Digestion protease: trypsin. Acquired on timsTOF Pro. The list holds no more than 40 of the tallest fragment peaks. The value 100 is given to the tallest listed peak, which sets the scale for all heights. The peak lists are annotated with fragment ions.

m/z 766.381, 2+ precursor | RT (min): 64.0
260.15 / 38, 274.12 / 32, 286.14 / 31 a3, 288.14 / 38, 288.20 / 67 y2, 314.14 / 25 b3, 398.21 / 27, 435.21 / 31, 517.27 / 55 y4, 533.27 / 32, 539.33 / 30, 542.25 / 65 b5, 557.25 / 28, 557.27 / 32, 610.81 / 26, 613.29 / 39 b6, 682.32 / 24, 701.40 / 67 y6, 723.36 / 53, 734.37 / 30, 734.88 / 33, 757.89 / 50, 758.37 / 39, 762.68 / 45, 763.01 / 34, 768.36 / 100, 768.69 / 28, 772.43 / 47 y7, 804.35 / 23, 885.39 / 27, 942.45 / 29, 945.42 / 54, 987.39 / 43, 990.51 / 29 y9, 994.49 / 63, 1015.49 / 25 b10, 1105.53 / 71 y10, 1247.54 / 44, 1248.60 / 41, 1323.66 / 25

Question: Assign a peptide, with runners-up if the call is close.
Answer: SPELDAM[Oxidation]AALNDIR, 99%